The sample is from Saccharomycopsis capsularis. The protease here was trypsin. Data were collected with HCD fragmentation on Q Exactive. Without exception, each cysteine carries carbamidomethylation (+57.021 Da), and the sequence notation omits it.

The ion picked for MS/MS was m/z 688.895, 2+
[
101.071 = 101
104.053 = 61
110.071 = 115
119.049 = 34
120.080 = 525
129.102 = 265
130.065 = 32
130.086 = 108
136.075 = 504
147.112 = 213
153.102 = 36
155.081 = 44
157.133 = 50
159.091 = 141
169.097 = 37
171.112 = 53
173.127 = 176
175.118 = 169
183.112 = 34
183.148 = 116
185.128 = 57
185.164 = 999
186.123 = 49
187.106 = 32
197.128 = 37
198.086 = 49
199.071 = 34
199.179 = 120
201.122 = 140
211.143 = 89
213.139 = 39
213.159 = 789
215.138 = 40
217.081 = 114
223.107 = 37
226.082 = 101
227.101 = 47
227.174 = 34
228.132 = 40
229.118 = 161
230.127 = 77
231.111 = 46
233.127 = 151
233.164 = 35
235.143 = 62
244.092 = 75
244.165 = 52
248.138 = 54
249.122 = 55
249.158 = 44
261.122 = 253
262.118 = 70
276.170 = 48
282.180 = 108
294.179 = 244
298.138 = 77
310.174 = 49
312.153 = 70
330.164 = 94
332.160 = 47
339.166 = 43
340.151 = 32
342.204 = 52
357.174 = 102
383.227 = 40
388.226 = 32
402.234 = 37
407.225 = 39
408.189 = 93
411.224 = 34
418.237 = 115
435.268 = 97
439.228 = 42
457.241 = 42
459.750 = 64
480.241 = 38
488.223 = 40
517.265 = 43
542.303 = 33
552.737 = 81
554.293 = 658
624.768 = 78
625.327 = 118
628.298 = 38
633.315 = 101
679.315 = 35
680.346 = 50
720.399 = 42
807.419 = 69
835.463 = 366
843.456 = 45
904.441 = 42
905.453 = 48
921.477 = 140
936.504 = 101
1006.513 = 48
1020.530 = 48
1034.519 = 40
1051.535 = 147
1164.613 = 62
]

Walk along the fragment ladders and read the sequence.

For precursor m/z 688.895 and charge 2+: neutral mass 1375.775 Da.

We read the y series from the C-terminus, starting from water plus a proton (19.018):
y1 147.112: +128.094 = K
y2 294.179: +147.067 = F
y3 457.241: +163.062 = Y
y4 554.293: +97.052 = P
y5 625.327: +71.034 = A
y7 835.463: +210.136 = a gap (could be L/I + P, in either order)
y8 936.504: +101.041 = T
y9 1051.535: +115.031 = D
y10 1164.613: +113.078 = L/I
The last y ion falls 212.17 short of MH+, which corresponds to a gap (could be L/I + V, in either order)

Combined: <gap 212.17>LDT<gap 210.136>APYFK. These steps give only the mass of each gap. Mass does not tell L from I, so L stands for either.

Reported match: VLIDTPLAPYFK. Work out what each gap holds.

212.17 Da is VL, whose residues add up to 212.152.
210.136 Da is PL, whose residues add up to 210.137.
Peptide mass: 1375.775 Da (calculated).

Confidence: near certain, 99%
Peaks accounted for: 120.080 = imm. F, 129.102 = y1-H2O, 130.086 = y1-NH3, 136.075 = imm. Y, 147.112 = y1, 157.133 = int(LA-CO), 169.097 = int(AP), 183.148 = int(PL-CO), 185.128 = int(LA), 185.164 = a2, 199.071 = int(DT-H2O), 199.179 = int(LI-CO), 201.122 = int(ID-CO), 211.143 = int(PL), 213.159 = b2, 217.081 = int(DT), 227.174 = int(LI), 229.118 = int(ID), 233.127 = int(PY-CO), 261.122 = int(PY), 276.170 = y2-H2O, 282.180 = int(PLA), 294.179 = y2, 312.153 = int(IDT-H2O), 330.164 = int(IDT), 332.160 = int(APY), 383.227 = int(TPLA), 408.189 = int(PYF), 418.237 = y7²⁺, 439.228 = y3-H2O, 457.241 = y3, 459.750 = y8-H2O²⁺, 517.265 = y9-H2O²⁺, 554.293 = y4, 625.327 = y5, 835.463 = y7, 936.504 = y8, 1034.519 = y9-NH3, 1051.535 = y9, 1164.613 = y10